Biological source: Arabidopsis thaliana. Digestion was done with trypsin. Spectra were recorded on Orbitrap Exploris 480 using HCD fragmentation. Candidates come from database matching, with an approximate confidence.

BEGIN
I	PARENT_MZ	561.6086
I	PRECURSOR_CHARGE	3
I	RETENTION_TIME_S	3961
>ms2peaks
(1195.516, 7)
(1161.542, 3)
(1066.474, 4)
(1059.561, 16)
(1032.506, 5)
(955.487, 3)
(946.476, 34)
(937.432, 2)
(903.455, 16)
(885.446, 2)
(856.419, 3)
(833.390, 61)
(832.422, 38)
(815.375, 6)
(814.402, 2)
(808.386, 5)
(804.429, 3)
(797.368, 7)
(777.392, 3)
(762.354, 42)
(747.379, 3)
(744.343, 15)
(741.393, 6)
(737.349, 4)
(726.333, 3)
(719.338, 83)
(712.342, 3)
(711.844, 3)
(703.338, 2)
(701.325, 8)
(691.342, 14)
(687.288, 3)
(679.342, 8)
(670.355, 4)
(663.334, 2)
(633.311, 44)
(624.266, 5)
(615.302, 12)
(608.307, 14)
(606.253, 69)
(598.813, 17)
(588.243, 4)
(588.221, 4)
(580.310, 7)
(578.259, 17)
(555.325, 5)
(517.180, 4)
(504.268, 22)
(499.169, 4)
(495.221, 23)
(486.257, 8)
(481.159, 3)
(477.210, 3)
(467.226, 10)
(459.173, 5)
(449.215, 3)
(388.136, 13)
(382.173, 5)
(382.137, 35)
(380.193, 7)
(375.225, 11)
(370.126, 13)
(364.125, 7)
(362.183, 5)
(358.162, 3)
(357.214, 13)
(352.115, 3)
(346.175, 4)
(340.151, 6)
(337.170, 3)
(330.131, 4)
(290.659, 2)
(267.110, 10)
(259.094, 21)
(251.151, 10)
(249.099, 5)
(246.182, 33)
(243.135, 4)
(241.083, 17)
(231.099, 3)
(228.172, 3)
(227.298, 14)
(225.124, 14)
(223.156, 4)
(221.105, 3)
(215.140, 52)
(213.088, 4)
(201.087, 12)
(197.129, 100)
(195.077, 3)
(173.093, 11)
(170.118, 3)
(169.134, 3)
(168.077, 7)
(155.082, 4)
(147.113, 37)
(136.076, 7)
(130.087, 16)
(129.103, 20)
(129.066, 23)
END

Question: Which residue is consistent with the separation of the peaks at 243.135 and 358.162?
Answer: The interval measures 115.027 and matches aspartate (D), residue mass 115.027.

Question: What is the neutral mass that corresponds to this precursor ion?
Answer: Applying (m/z − 1.00728) × 3 yields 1681.804 Da.

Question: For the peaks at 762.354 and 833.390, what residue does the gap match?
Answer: The spacing of 71.036 matches alanine (A), whose residue mass is 71.037.

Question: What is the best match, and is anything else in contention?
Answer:
- EIDEHLLAEEEEVK [99%]

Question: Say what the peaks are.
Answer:
129.103 y1-H2O
130.087 y1-NH3
147.113 y1
173.093 internal AE-CO
201.087 internal AE
215.140 a2
223.156 internal HL-CO
225.124 b2-H2O
228.172 y2-H2O
231.099 internal EE-CO
241.083 internal EE-H2O
243.135 b2
246.182 y2
249.099 internal EH-H2O
251.151 internal HL
259.094 internal EE
267.110 internal EH
330.131 internal AEE
340.151 b3-H2O
357.214 y3-H2O
358.162 b3
362.183 internal EHL-H2O
364.125 internal DEH-H2O
370.126 internal EEE-H2O
375.225 y3
380.193 internal EHL
382.137 internal DEH
388.136 internal EEE
459.173 internal AEEE
486.257 y4-H2O
495.221 internal IDEH
504.268 y4
517.180 internal EEEE
598.813 y10++
606.253 b5-H2O
615.302 y5-H2O
624.266 b5
633.311 y5
663.334 y11++
711.844 y12-H2O++
712.342 y12-NH3++
719.338 b6-H2O
737.349 b6
744.343 y6-H2O
762.354 y6
777.392 y13++
815.375 y7-H2O
832.422 b7-H2O
833.390 y7
903.455 b8-H2O
946.476 y8
1032.506 b9-H2O
1059.561 y9
1161.542 b10-H2O

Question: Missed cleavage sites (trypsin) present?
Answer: None were missed.

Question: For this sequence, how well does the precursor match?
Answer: The theoretical m/z is 561.6088, which gives an error of -0.4 ppm.

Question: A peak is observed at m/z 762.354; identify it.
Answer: The peak at m/z 762.354 is y6: the last 6 residues (EEEEVK), charge 1+.